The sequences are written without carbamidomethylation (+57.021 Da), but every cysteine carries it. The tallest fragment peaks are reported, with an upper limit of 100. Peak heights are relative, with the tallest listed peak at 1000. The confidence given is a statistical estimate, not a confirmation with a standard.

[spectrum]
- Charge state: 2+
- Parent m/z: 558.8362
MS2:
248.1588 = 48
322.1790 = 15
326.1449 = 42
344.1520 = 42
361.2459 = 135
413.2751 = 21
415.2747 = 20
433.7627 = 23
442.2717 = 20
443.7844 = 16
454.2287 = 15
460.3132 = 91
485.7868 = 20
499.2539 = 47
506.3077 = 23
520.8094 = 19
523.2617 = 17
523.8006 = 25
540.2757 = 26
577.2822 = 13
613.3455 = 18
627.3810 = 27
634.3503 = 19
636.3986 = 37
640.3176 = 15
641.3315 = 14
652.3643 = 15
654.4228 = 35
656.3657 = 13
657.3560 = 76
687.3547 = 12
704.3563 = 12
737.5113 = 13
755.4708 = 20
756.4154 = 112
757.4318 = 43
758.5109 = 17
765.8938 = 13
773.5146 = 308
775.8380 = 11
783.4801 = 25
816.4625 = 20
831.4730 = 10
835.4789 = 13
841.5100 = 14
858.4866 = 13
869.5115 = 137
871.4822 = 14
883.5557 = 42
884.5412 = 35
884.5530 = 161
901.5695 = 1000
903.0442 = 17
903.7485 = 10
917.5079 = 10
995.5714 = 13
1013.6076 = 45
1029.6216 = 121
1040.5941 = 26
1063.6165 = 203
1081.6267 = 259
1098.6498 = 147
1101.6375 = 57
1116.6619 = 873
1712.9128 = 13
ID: SQQK(hib)VVITK (90%)
Mods: hydroxyisobutyrylation on K4
Chemical formula: C49H89N13O16
Theoretical neutral mass: 1115.6550 Da
Error: +2.5 ppm
Backbone bonds with an ion: 7 of 8
Precursor neutral mass: 1115.658 Da
Order not fixed by the main ion series: K4-V5
Fragment matches:
mz,ion
248.1588,y(2)
326.1449,b(3)-H2O
344.1520,b(3)
361.2459,y(3)
413.2751,internal-K(hib)VV
460.3132,y(4)
485.7868,b(8)²⁺
506.3077,y(8)-H2O²⁺
540.2757,b(4)-H2O
640.3176,b(5)-NH3
657.3560,b(5)
756.4154,b(6)
773.5146,y(6)
841.5100,a(7)
869.5115,b(7)
883.5557,y(7)-H2O
884.5412,y(7)-NH3
901.5695,y(7)
1029.6216,y(8)
1116.6619,parent

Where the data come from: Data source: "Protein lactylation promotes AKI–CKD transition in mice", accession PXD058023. The sample comes from Mus musculus. The sample: material: kidney. Protein digestion was performed with trypsin. MS instrument: timsTOF Pro. These are deconvoluted peaks, so an ion of higher charge, the precursor included, can appear at its 1+ m/z.